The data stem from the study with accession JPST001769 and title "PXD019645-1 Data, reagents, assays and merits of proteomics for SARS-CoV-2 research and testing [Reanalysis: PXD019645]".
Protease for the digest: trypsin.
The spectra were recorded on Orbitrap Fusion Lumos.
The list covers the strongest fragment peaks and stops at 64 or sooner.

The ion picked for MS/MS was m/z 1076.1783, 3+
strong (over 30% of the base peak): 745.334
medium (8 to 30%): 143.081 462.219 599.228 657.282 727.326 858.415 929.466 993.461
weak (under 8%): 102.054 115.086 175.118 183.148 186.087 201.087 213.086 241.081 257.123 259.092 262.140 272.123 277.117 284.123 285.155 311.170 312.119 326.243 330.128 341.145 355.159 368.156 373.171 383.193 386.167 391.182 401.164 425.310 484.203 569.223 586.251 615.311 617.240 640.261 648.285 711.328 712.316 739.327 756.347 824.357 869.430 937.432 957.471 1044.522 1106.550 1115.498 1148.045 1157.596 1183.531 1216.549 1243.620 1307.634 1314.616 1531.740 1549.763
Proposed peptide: AAEEANAVLGLDTQGDHMVM[+15.9949]LSVIPGEAEDK
Estimated confidence: 50%
Also possible: AAEEANAVLGLDTQGDHM[+15.9949]VMLSVIPGEAEDK - 50%
Observed mass: 3225.513 Da
Peak identities, assuming the first:
102.054 immonium E
115.086 a2
143.081 b2
186.087 internal-AN
201.087 internal-AE
241.081 internal-EE-H2O
257.123 internal-ANA
259.092 internal-EE
262.140 y2
272.123 b3
284.123 internal-PGE
285.155 internal-NAV
312.119 internal-AEE-H2O
330.128 internal-AEE
355.159 internal-PGEA
373.171 y7++
386.167 internal-EANA
391.182 y3
401.164 b4
462.219 y4
484.203 internal-PGEAE
569.223 b6-NH3
586.251 b6
599.228 internal-PGEAED
640.261 b7-NH3
648.285 y6
657.282 b7
727.326 y7-H2O
739.327 b8-NH3
745.334 y7
756.347 b8
858.415 y8
869.430 b9
957.471 y9
1044.522 y10
1157.596 y11